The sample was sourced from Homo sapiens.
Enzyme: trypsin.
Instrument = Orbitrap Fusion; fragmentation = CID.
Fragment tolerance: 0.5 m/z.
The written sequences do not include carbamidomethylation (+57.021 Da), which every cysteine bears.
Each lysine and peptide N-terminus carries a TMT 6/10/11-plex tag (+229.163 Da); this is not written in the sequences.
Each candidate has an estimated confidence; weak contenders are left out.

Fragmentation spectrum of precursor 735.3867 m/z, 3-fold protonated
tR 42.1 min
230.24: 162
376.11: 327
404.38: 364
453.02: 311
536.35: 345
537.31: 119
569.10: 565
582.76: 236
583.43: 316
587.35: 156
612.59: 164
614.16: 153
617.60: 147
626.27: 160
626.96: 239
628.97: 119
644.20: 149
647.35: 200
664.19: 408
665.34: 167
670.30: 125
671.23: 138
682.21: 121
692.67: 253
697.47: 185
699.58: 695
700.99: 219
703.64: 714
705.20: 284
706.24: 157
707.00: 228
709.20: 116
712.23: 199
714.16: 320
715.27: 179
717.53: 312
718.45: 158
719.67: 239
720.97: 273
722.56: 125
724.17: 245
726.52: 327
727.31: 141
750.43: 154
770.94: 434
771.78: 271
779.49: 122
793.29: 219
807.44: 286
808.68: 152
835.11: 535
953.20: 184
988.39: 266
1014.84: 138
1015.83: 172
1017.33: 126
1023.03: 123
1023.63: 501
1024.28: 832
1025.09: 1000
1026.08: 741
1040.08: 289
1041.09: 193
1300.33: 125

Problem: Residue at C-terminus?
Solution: K, lysine.

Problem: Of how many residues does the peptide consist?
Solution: 12 residues.

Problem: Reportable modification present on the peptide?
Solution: No.

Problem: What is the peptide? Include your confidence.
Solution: KYGPPYSCEQCK
ID confidence: confident, 99%

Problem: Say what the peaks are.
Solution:
376.11  y1
404.38  b3++
453.02  b4++
536.35  y2
537.31  y2 isotope
582.76  b6++
587.35  b1
626.27  b7++
664.19  y3
665.34  y3 isotope
697.47  b8-H2O++
699.58  y9++
750.43  b2
770.94  b9++
779.49  a3
793.29  y4
807.44  b3
835.11  b10++
953.20  y5
1300.33  y8